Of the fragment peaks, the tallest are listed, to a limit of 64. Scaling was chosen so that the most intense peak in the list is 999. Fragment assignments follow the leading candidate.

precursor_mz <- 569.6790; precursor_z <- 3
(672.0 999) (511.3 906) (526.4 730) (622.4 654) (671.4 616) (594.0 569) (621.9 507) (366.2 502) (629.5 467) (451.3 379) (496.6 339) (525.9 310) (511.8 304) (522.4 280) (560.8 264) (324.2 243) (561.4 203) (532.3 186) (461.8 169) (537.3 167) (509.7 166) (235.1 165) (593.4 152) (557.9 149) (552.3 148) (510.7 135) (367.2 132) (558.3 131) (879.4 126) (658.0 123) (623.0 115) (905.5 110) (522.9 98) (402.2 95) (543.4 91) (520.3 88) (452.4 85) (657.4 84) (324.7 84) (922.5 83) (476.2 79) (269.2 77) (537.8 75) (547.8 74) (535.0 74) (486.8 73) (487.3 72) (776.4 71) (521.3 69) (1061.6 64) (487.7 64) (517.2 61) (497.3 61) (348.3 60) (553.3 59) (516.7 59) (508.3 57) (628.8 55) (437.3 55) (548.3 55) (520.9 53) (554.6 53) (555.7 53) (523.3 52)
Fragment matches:
- 269.2: y2+
- 366.2: y3+
- 522.4: y5+
- 593.4: y6+
- 532.3: b2+
- 437.3: b5++
- 486.8: b6++
- 557.9: b8++
- 621.9: b10++
- 671.4: b11++
- 526.4: b13+++
- 348.3: y3-H2O+
- 367.2: y3+ 13C
Proposed peptides:
1) [TMTpro]-RADIIVAAAGVPHL 99%
Mods: a TMTpro tag on the N-terminus
Molecular formula: C71[13C]7H132N20[15N]2O20
Mass error: -0.7 ppm
Matched intensity: 28%
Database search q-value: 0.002
Protein's organism: Streptomyces formicae
Specificity: one end was not made by the enzyme
Residues the ladder does not order: R1-A2, D3-I5

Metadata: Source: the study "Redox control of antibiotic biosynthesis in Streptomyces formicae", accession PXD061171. The origin of the sample is Streptomyces formicae. The sample: material: whole-cell biomass; medium: SFM agar; time: 5 days growth. The sample was digested using trypsin. Instrument: Orbitrap Eclipse (fragmentation by CID). Expect fragment mass errors of up to 0.5 m/z.